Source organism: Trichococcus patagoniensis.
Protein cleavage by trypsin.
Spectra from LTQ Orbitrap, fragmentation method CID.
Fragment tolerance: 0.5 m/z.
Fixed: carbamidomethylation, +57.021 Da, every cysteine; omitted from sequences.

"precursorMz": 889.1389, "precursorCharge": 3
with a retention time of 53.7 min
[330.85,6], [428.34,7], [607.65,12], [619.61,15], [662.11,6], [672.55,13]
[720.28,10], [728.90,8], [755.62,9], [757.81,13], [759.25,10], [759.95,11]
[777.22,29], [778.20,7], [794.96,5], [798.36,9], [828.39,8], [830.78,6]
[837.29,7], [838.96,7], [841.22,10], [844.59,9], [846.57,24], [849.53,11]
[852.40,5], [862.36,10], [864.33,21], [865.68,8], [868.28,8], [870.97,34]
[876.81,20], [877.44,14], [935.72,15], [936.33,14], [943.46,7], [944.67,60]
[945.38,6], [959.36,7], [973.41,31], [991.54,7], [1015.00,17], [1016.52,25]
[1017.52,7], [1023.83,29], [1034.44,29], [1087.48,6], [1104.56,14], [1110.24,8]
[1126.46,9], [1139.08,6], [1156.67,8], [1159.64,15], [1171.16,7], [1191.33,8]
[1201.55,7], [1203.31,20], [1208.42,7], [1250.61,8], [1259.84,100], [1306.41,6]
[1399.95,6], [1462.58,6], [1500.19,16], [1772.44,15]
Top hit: IKADGFDQVIVSAISSGLSGTCQAIK (prob. 99%)
Modifications: only the fixed ones; Precursor error: +5.8 ppm; Measured neutral mass: 2664.395 Da
Peaks accounted for: 720.28: y(6), 777.22: y(7), 864.33: y(8), 1034.44: y(10), 1208.42: y(12), 846.57: y(17)^2, 428.34: b(4), 1087.48: b(10), 672.55: b(13)^2, 944.67: b(19)^2, 973.41: b(20)^2, 1023.83: b(21)^2, 1259.84: b(25)^2, 759.25: y(7)-H2O, 959.36: y(9)-H2O, 1016.52: y(10)-H2O, 1462.58: y(15)-NH3, 837.29: y(17)-H2O^2, 1015.00: b(21)-H2O^2, 936.33: b(19)-H2O^2 or b(19)-NH3^2, 778.20: y(7) M+1